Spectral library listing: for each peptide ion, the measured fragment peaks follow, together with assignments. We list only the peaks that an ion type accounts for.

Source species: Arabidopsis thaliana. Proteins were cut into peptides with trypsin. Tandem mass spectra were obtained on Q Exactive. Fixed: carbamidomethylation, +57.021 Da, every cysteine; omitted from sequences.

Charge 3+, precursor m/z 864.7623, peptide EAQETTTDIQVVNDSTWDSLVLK
440.176	5	b4-H2O
472.353	3	y4
541.229	9	b5-H2O
559.381	10	y5
642.277	6	b6-H2O
674.414	12	y6
743.323	4	b7-H2O
761.343	3	b7
858.337	10	b8-H2O
860.493	19	y7
876.356	36	b8
961.537	15	y8
971.433	11	b9-H2O
989.451	15	b9
1048.571	30	y9
1099.493	8	b10-H2O
1117.500	20	b10
1163.596	36	y10
1198.565	4	b11-H2O
1216.565	9	b11
1259.616	15	y11-H2O
1277.641	100	y11
1359.688	12	y12-NH3
1376.706	69	y12
1475.781	28	y13
1603.838	9	y14
Estimated confidence: high, 99%

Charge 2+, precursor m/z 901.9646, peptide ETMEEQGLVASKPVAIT
344.126	52	b3-H2O
362.136	19	b3
491.179	32	b4
602.215	17	b5-H2O
620.222	29	b5
715.433	51	y7
730.282	13	b6-H2O
748.280	11	b6
786.469	99	y8
787.285	71	b7-H2O
805.301	35	b7
885.541	100	y9
918.388	28	b8
1017.456	31	b9
1055.641	93	y11
1070.479	16	b10-H2O
1088.485	17	b10
1157.520	14	b11-H2O
1166.676	31	y12-NH3
1183.708	49	y12
1312.746	31	y13
1570.783	22	b15
Estimated confidence: high, 99%

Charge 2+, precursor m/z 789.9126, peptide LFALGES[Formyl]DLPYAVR
332.203	17	b3
491.265	3	y4-NH3
588.309	2	y5-NH3
605.345	19	y5
718.428	19	y6
833.450	4	y7
948.481	15	y8
1077.521	13	y9
1134.546	100	y10
1247.626	30	y11
1318.666	34	y12
Estimated confidence: fairly high, 90%